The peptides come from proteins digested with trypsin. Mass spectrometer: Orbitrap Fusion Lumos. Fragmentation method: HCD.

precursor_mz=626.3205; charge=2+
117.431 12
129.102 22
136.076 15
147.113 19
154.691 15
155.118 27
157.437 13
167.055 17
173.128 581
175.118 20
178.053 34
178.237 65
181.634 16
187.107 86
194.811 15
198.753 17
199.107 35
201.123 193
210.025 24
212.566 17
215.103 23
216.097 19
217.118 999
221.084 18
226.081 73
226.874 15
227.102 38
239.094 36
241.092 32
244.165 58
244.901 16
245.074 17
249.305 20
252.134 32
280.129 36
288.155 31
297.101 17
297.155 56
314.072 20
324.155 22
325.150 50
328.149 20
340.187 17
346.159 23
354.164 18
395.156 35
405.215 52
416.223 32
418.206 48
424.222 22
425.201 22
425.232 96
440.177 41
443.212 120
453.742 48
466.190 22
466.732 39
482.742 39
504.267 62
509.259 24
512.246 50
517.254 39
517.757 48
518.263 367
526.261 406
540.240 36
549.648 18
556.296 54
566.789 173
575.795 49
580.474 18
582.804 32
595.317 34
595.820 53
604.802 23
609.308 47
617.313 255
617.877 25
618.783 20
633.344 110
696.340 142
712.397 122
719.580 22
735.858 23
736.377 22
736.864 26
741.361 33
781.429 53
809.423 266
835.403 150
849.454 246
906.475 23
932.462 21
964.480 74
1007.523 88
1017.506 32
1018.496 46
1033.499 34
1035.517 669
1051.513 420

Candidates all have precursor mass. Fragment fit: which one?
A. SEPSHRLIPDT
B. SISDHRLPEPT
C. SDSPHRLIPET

B fits best. Counting the matched b and y ions gives 2 for A, 23 for B and 5 for C.

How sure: secure, 99%
Fragment ions: 173.128 = a2; 199.107 = y2-H2O; 201.123 = b2; 217.118 = y2; 227.102 = int PE; 288.155 = b3; 324.155 = int PEP; 328.149 = y3-H2O; 340.187 = int LPE; 346.159 = y3; 405.215 = b7²⁺; 416.223 = y7-H2O²⁺; 425.201 = y4-H2O; 425.232 = y7²⁺; 443.212 = y4; 453.742 = b8²⁺; 482.742 = y8²⁺; 509.259 = b9-H2O²⁺; 512.246 = a5; 517.254 = y9-H2O²⁺; 517.757 = y9-H2O²⁺ isotope; 518.263 = b9²⁺; 526.261 = y9²⁺; 540.240 = b5; 556.296 = y5; 566.789 = b10²⁺; 582.804 = y10²⁺; 617.313 = parent-H2O²⁺; 696.340 = b6; 712.397 = y6; 781.429 = a7; 809.423 = b7; 849.454 = y7; 906.475 = b8; 964.480 = y8; 1007.523 = a9; 1017.506 = b9-H2O; 1018.496 = b9-NH3; 1033.499 = y9-H2O; 1035.517 = b9; 1051.513 = y9